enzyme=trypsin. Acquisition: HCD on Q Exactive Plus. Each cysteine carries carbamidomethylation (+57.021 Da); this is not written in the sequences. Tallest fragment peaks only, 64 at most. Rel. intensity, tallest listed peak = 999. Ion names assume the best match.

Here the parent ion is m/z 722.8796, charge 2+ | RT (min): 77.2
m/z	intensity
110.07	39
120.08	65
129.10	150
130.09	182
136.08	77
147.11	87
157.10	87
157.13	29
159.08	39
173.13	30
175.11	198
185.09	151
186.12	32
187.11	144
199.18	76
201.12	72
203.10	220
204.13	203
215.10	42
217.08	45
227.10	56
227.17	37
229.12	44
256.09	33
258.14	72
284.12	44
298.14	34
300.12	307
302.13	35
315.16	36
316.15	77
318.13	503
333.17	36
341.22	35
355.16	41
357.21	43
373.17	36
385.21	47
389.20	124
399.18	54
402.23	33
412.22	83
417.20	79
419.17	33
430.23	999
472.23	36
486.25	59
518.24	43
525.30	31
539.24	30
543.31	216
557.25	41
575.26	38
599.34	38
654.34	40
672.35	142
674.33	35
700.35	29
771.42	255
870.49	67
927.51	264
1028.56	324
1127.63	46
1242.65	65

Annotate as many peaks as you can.
147.11 = y(1); 204.13 = y(2); 333.17 = y(3); 430.23 = y(4); 543.31 = y(5); 672.35 = y(6); 771.42 = y(7); 870.49 = y(8); 927.51 = y(9); 1028.56 = y(10); 1127.63 = y(11); 1242.65 = y(12); 203.10 = b(2); 318.13 = b(3); 417.20 = b(4); 518.24 = b(5); 575.26 = b(6); 674.33 = b(7); 129.10 = y(1)-H2O; 130.09 = y(1)-NH3; 186.12 = y(2)-H2O; 187.11 = y(2)-NH3; 315.16 = y(3)-H2O; 316.15 = y(3)-NH3; 412.22 = y(4)-H2O; 525.30 = y(5)-H2O; 654.34 = y(6)-H2O; 185.09 = b(2)-H2O; 300.12 = b(3)-H2O; 399.18 = b(4)-H2O; 557.25 = b(6)-H2O; 175.11 = a(2); 389.20 = a(4); 157.10 = GV internal; 159.08 = TG internal; 173.13 = VT-CO internal; 201.12 = VT internal; 215.10 = DV internal; 217.08 = TD internal; 227.10 = PE internal; 229.12 = VQ[Deamidated] internal; 258.14 = VTG internal; 284.12 = PEG internal; 357.21 = VTGV internal; 373.17 = DVTG internal; 385.21 = GVVQ[Deamidated] internal

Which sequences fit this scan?
TTDVTGVVQ[Deamidated]LPEGK
Estimated confidence: very strong

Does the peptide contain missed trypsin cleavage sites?
Count: 0.